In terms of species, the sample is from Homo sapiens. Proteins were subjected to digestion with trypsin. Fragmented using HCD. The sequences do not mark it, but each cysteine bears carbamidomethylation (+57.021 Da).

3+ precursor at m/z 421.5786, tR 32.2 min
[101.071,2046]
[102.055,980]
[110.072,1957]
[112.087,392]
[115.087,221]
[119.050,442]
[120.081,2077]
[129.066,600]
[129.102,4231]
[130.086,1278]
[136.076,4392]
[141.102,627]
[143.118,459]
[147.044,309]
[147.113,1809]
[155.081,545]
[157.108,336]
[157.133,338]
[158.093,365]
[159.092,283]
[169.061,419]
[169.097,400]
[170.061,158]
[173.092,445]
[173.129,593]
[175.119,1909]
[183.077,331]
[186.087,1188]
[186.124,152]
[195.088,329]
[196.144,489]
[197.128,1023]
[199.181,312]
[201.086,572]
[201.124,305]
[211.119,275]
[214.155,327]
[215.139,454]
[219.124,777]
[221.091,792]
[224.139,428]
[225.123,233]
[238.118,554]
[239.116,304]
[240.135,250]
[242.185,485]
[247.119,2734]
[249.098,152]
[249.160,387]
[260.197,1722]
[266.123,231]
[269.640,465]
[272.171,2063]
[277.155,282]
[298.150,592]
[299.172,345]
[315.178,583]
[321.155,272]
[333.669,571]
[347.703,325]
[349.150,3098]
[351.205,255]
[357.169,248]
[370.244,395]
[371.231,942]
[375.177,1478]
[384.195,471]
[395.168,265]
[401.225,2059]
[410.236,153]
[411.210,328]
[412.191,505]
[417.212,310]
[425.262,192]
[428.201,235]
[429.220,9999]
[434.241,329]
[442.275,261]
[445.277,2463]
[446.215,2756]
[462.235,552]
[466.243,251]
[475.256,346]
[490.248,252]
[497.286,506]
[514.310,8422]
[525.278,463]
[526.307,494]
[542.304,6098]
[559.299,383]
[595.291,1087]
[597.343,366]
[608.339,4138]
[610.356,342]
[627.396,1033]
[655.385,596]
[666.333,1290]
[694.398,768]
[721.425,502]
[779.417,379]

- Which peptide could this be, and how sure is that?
  RASNLLYGQLK (confidence 0.99)

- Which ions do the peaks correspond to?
  - imm(Q), 101.071
- imm(R-NH3), 112.087
- y1-H2O, 129.102
- y1-NH3, 130.086
- imm(Y), 136.076
- y1, 147.113
- b3++, 158.093
- b2-NH3, 211.119
- y2-H2O, 242.185
- y2, 260.197
- b3-NH3, 298.150
- GQL internal, 299.172
- b3, 315.178
- YGQ internal, 349.150
- y3-H2O, 370.244
- y3-NH3, 371.231
- a4, 401.225
- b4-H2O, 411.210
- b4-NH3, 412.191
- b4, 429.220
- y4, 445.277
- LYGQ internal, 462.235
- a5, 514.310
- b5-NH3, 525.278
- b5, 542.304
- y5, 608.339
- a6, 627.396
- b6, 655.385
- y6, 721.425

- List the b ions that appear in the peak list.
  b3, b4, b5 and b6.

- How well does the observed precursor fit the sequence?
  The theoretical m/z is 421.5787, which gives an error of -0.2 ppm.

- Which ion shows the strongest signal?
  The signal at m/z 429.220 corresponds to b4, namely the first 4 residues (RASN), charge 1+.